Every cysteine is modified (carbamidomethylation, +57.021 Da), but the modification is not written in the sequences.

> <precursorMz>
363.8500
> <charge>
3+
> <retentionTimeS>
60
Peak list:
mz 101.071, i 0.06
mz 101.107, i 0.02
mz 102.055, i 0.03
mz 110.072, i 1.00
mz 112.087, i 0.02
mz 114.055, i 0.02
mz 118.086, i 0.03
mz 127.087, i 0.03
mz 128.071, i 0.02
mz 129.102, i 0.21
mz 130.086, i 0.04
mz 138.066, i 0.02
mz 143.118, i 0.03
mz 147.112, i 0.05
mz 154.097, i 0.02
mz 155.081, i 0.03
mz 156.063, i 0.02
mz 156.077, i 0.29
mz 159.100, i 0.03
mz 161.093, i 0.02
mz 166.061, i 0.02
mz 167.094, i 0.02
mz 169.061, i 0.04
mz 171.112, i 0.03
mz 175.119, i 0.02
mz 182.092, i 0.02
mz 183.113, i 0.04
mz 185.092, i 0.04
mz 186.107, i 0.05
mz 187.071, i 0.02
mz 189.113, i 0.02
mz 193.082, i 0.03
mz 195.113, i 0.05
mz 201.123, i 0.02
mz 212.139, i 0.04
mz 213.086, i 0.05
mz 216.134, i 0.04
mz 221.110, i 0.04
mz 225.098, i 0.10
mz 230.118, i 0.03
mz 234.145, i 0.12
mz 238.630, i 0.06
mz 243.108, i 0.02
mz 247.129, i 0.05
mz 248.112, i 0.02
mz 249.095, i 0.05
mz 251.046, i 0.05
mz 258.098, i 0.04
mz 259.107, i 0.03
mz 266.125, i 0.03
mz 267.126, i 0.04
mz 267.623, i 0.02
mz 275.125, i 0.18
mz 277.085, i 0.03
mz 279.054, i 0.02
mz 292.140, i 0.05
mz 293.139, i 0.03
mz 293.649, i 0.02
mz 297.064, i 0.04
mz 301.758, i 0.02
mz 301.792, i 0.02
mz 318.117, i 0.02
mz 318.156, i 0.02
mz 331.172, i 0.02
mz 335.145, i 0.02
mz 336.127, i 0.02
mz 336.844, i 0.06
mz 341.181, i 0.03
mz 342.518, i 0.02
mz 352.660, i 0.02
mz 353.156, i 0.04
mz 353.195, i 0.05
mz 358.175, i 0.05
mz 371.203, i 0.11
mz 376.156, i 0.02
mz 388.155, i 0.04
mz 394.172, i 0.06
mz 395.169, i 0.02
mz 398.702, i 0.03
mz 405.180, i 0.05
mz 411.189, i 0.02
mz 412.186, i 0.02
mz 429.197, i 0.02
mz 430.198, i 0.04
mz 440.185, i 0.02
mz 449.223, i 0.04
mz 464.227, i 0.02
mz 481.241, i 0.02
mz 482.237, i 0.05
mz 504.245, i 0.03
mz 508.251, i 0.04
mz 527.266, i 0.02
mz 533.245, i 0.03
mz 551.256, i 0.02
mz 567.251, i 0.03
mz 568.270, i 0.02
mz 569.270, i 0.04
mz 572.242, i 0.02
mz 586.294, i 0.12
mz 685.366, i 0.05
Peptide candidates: {"KM[+15.9949]EVSQHSK": "99%"}
Elemental formula: C44H76N14O16S
Calculated mass: 1088.5284 Da
Intensity explained: 49%
Cleavages seen: 5 of 8
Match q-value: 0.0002
Observed mass: 1088.528 Da
Order not fixed by the main ion series: K1-E3, S5-Q6
Labelled peaks:
m/z 101.07: imm(Q)
m/z 101.11: a1
m/z 102.06: imm(E)
m/z 110.07: imm(H)
m/z 129.10: y1-H2O
m/z 130.09: y1-NH3
m/z 147.11: y1
m/z 186.11: y3²⁺
m/z 212.14: b2-CH4SO
m/z 216.13: y2-H2O
m/z 234.15: y2
m/z 259.11: b2-NH3
m/z 293.65: y5²⁺
m/z 335.15: int. SQH-H2O
m/z 341.18: b3-CH4SO
m/z 342.52: p-CH4SO³⁺
m/z 353.16: int. SQH
m/z 353.20: y3-H2O
m/z 358.18: p-NH3³⁺
m/z 371.20: y3
m/z 376.16: int. M[+15.9949]EV
m/z 388.16: b3-NH3
m/z 398.70: y7-H2O²⁺
m/z 405.18: b3
m/z 440.19: int. SQHS
m/z 482.24: y4-NH3
m/z 504.25: b4
m/z 569.27: y5-NH3
m/z 586.29: y5
m/z 685.37: y6

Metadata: Source species: Arabidopsis thaliana. The study aims to identify proteins that interact with the receptor-like kinase FERONIA in Arabidopsis thaliana. Proteins were immunoprecipitated from FER-GFP transgenic plants and compared with a GFP control pull-down by mass spectrometry. Protease for the digest: trypsin. The peptide ions were fragmented by HCD; the mass spectrometer was Q Exactive HF-X.